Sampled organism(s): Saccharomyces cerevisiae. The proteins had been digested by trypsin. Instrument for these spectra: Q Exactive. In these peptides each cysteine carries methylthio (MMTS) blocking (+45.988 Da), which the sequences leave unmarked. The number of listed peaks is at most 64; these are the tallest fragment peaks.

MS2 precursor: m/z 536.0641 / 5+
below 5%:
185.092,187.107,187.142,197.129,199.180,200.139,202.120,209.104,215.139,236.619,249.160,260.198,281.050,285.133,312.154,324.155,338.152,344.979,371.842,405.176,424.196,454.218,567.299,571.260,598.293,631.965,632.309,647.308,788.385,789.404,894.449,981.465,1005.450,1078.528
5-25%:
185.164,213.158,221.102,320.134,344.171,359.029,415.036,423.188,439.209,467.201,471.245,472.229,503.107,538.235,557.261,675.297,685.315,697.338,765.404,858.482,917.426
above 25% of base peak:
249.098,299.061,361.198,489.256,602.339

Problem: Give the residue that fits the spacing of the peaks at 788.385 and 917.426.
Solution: A gap of 129.041 fits glutamate (E), residue mass 129.043.

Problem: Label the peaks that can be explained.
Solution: 361.198: y2 +WR, 489.256: y3 +Q, 602.339: y4 +I, 765.404: y5 +Y, 894.449: y6 +E, 1078.528: y8 +PS, 249.098: b2 +[Gln->pyro-Glu]-QH, 320.134: b3 +A, 467.201: b4 +F, 538.235: b5 +A, 675.297: b6 +H, 338.152: b6(2+), 788.385: b7 +I, 917.426: b8 +E, 571.260: b10(2+) +SH, 685.315: b12(2+) +LD, 344.171: y2-17, 471.245: y3-18, 472.229: y3-17, 236.619: y3-17(2+), 439.209: y6-17(2+), 221.102: a2, 185.092: PS internal, 209.104: HA internal

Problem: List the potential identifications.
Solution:
  [Gln->pyro-Glu]-QHAFAHIESHLDKTPSEYIQWR [99%]

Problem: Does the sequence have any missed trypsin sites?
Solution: The sequence shows 1: after K13.

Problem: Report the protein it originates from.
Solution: Elongation factor 3A (YEF3, P16521), residues 738 to 759; the same sequence is also encoded elsewhere (other genes: 1).